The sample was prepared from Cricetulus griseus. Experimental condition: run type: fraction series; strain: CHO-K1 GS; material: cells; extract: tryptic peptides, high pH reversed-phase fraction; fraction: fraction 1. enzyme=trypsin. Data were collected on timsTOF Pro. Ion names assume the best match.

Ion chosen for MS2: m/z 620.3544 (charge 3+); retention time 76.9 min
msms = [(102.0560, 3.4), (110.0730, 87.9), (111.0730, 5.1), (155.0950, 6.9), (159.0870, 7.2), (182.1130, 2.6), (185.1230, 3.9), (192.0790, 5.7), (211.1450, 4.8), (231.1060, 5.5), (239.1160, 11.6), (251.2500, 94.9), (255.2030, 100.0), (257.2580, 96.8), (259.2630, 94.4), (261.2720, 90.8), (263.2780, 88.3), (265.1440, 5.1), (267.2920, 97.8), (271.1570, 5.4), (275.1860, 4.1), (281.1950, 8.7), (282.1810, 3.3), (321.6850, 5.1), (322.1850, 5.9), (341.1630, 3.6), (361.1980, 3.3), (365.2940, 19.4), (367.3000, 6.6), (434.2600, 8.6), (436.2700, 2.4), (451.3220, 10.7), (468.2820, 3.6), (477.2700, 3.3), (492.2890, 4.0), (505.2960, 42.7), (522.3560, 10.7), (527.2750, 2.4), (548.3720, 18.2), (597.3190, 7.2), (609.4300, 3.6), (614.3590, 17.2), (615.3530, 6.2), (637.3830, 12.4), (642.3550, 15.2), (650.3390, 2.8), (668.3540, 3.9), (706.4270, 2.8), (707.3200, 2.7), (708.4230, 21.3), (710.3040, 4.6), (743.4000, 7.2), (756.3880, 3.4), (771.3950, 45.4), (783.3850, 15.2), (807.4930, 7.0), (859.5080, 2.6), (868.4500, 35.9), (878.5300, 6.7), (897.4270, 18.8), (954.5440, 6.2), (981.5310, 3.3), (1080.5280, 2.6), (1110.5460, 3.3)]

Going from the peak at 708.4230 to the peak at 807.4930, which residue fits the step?
It works out to 99.0700, which fits valine (V) (residue mass 99.0684).

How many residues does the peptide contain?
12 residues in total.

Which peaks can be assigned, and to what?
{"110.0730": "imm. H", "771.3950": "b4+", "505.2960": "b2+", "868.4500": "b5+", "708.4230": "y4+", "614.3590": "p-H2O+++", "642.3550": "b3+", "637.3830": "y3+", "451.3220": "y1+", "522.3560": "y2+", "434.2600": "b1+", "743.4000": "a4+", "807.4930": "y5+", "878.5300": "y6+", "321.6850": "b3++", "102.0560": "imm. E", "282.1810": "internal PLA", "981.5310": "b6+"}

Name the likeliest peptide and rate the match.
(tmtpro)-EAHEPLAVADAK(tmtpro) 0.99